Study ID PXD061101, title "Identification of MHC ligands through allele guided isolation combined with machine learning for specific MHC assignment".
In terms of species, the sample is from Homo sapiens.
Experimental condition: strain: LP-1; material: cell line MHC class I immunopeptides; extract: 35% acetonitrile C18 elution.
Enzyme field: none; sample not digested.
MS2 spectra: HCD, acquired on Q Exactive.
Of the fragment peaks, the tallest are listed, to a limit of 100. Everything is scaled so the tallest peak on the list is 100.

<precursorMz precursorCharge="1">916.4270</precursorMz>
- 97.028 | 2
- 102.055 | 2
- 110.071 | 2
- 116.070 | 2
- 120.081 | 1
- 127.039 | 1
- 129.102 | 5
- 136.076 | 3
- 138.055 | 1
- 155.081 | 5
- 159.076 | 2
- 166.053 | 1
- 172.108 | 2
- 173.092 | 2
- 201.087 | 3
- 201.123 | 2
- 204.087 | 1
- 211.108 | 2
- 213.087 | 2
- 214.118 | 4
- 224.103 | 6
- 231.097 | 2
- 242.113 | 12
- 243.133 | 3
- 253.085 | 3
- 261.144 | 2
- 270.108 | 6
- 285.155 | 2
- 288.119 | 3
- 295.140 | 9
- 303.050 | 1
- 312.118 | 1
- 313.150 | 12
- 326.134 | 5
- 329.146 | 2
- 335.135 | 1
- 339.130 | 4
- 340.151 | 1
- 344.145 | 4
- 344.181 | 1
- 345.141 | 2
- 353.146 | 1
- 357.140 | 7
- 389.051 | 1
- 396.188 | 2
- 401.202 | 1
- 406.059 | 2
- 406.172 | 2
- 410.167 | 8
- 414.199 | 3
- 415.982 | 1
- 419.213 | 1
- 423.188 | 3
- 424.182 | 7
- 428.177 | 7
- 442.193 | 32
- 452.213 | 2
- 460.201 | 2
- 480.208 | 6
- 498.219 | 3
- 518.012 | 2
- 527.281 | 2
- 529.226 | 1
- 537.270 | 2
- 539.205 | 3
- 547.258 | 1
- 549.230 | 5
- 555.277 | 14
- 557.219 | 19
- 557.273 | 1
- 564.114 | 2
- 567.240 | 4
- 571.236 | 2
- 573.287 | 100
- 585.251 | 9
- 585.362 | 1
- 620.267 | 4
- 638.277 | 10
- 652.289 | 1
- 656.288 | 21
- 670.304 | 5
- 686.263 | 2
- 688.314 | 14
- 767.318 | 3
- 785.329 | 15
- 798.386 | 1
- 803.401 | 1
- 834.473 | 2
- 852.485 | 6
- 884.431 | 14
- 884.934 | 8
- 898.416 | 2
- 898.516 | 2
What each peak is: 102.055 (a1) | 155.081 (internal-PG) | 159.076 (internal-SA) | 173.092 (internal-AE-28) | 201.087 (internal-AE) | 201.123 (a2) | 213.087 (internal-DP) | 224.103 (internal-PGS-18) | 242.113 (internal-PGS) | 243.133 (y2-18) | 261.144 (y2) | 270.108 (internal-DPG) | 288.119 (internal-SAE) | 313.150 (internal-PGSA) | 344.145 (b3) | 345.141 (internal-GSAE) | 357.140 (internal-DPGS) | 401.202 (y4-18) | 419.213 (y4) | 423.188 (b4-18) | 442.193 (internal-PGSAE) | 480.208 (b5-18) | 498.219 (b5) | 555.277 (y6-18) | 567.240 (b6-18) | 573.287 (y6) | 585.251 (b6) | 638.277 (b7-18) | 656.288 (b7) | 670.304 (y7-18) | 688.314 (y7) | 767.318 (b8-18) | 785.329 (b8) | 898.416 (prec-18)
Best match: EVDPGSAEL, probability 99%
Elemental formula: C38H61N9O17 | Calculated mass: 915.4185 Da | Precursor error: +1.3 ppm | Bonds covered: 6 of 8 | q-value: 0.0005 | Species: Homo sapiens | Observed mass: 915.420 Da